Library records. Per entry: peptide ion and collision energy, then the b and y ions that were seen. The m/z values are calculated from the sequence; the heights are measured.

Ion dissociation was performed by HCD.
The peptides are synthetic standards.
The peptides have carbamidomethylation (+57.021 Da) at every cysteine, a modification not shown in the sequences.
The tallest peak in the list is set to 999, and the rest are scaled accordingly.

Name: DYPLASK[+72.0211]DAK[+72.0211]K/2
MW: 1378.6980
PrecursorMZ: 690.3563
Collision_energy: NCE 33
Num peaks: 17
147.113 123 y1+
279.098 155 b2+
347.229 153 y2+
376.150 117 b3+
418.266 126 y3+
446.243 14 y7++
502.785 16 y8++
533.293 127 y4+
551.311 639 y9++
560.271 11 b5+
733.409 125 y5+
820.441 426 y6+
847.420 15 b7+
891.478 999 y7+
1004.562 380 y8+
1033.484 12 b9+
1101.615 404 y9+

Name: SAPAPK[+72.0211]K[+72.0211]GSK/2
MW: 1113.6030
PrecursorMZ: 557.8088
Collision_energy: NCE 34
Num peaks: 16
147.113 23 y1+
159.076 72 b2+
234.145 11 y2+
256.129 68 b3+
291.166 28 y3+
327.166 18 b4+
394.729 492 y6++
430.248 76 y7++
478.774 603 y8++
491.282 97 y4+
514.293 11 y9++
624.335 8 b6+
691.398 47 y5+
788.451 999 y6+
859.488 188 y7+
956.541 226 y8+

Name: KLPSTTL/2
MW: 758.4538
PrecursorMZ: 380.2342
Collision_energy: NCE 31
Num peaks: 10
132.102 999 y1+
233.150 373 y2+
242.186 192 b2+
314.687 5 b6++
334.197 42 y3+
339.239 91 b3+
426.271 36 b4+
518.282 337 y5+
527.319 175 b5+
628.366 478 b6+

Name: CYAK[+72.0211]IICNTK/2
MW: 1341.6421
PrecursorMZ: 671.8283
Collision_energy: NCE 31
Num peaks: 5
147.113 999 y1+
248.160 409 y2+
362.203 789 y3+
708.339 276 b5+
748.402 158 y6+

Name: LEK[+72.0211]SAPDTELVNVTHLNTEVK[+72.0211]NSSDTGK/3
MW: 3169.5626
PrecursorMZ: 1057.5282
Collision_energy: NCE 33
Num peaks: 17
147.113 810 y1+
204.134 235 y2+
243.134 475 b2+
305.182 573 y3+
443.250 999 b3+
507.241 338 y5+
594.273 266 y6+
708.316 653 y7+
908.432 599 y8+
1007.500 401 y9+
1043.489 308 b9+
1237.591 328 y11+
1285.633 645 y23++
1364.667 345 y25++
1464.718 542 y13+
1464.725 542 y26++
1801.893 907 y16+

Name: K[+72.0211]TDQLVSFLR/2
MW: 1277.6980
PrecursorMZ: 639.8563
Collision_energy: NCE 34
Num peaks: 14
175.119 744 y1+
288.203 200 y2+
302.171 299 b2+
417.198 205 b3+
435.271 93 y3+
489.274 34 y8++
522.303 667 y4+
545.257 107 b4+
621.372 578 y5+
658.341 89 b5+
734.456 401 y6+
862.515 446 y7+
977.541 999 y8+
1078.589 627 y9+

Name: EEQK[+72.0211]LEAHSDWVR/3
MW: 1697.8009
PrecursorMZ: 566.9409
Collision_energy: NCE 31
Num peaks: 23
175.119 597 y1+
259.092 133 b2+
274.187 168 y2+
387.151 22 b3+
400.196 605 y6++
435.714 685 y7++
460.267 415 y3+
500.236 675 y8++
519.249 11 b8++
556.778 999 y9++
562.765 24 b9++
575.294 151 y4+
587.267 7 b4+
620.278 8 b10++
656.836 713 y10++
662.326 700 y5+
720.865 144 y11++
785.386 108 y12++
799.385 331 y6+
870.422 364 y7+
900.431 3 b7+
999.464 222 y8+
1112.548 159 y9+

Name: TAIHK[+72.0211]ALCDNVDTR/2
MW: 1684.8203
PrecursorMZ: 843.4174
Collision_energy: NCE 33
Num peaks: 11
173.092 118 b2+
175.119 189 y1+
276.167 999 y2+
423.235 347 b4+
604.305 284 y5+
623.351 280 b5+
694.388 224 b6+
719.332 78 y6+
792.894 40 y13++
807.472 97 b7+
1263.600 103 y10+

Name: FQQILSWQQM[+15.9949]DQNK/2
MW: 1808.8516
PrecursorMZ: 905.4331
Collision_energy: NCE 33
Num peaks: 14
147.113 200 y1+
261.156 89 y2+
276.134 999 b2+
389.214 108 y3+
404.193 889 b3+
504.241 159 y4+
517.277 198 b4+
651.277 94 y5+
779.335 88 y6+
907.394 138 y7+
1093.473 208 y8+
1180.505 434 y9+
1293.589 276 y10+
1406.673 78 y11+

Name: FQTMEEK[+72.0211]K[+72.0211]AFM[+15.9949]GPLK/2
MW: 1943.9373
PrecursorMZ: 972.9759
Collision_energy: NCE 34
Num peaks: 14
147.113 261 y1+
260.197 93 y2+
276.134 999 b2+
357.250 121 y3+
377.182 414 b3+
414.271 513 y4+
561.307 393 y5+
708.375 362 y6+
779.412 589 y7+
979.528 423 y8+
1179.644 208 y9+
1308.687 278 y10+
1437.729 102 y11+
1669.818 147 y13+

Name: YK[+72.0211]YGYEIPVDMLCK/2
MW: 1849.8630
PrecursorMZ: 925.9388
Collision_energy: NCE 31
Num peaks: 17
147.113 46 y1+
307.143 4 y2+
364.187 999 b2+
431.712 15 y7++
527.250 150 b3+
552.775 9 y9++
584.271 77 b4+
634.307 5 y10++
650.808 5 b10++
662.817 1 y11++
666.295 4 y5+
747.335 32 b5+
876.377 30 b6+
989.461 18 b7+
1086.514 21 b8+
1267.606 4 y10+
1324.628 61 y11+

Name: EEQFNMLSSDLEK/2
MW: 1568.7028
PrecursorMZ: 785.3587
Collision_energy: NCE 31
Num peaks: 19
147.113 925 y1+
259.092 363 b2+
387.151 697 b3+
389.239 451 y3+
504.266 213 y4+
534.219 81 b4+
591.298 359 y5+
592.287 61 y10++
648.262 57 b5+
656.316 21 y11++
678.330 999 y6+
779.303 78 b6+
791.415 839 y7+
892.387 52 b7+
922.455 577 y8+
979.419 155 b8+
1036.498 437 y9+
1183.566 376 y10+
1311.625 25 y11+

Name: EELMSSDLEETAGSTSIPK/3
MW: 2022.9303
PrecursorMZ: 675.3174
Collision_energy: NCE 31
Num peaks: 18
147.113 335 y1+
244.166 999 y2+
259.092 637 b2+
273.168 20 y5++
357.250 36 y3+
372.177 127 b3+
431.237 23 y9++
495.759 14 y10++
503.217 44 b4+
590.249 86 b5+
632.361 90 y6+
689.383 509 y7+
760.420 216 y8+
792.308 180 b7+
883.430 79 y17++
990.510 28 y10+
1034.435 35 b9+
1434.696 90 y14+